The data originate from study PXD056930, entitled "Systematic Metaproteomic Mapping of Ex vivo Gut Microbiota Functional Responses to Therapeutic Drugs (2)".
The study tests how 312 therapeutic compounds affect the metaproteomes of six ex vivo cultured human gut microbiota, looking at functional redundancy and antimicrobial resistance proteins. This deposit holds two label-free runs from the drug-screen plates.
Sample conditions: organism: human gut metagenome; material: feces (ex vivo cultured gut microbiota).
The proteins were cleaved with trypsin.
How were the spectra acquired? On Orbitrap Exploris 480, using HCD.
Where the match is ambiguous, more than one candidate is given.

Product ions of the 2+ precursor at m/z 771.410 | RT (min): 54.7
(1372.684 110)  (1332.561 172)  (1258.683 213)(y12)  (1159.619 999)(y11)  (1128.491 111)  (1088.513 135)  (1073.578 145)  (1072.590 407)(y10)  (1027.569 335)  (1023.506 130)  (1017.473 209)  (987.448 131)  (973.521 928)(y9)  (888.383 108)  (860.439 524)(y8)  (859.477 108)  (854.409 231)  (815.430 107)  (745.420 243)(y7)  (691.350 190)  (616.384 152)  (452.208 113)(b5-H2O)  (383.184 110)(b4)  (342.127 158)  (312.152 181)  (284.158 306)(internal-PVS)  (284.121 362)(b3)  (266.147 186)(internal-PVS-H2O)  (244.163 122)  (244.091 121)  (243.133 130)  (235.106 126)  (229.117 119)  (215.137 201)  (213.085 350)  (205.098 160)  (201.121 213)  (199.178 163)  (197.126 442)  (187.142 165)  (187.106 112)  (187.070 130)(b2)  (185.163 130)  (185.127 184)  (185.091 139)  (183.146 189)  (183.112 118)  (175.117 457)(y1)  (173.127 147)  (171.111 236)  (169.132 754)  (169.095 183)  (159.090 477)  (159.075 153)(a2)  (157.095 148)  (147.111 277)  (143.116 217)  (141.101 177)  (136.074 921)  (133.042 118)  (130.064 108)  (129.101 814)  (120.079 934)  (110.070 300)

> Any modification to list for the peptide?
None.

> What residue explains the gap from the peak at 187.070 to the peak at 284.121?
The distance between the peaks is 97.051, which fits the residue mass of proline (P), 97.053.

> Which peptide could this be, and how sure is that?
DAPVSVIDEALASVR - confident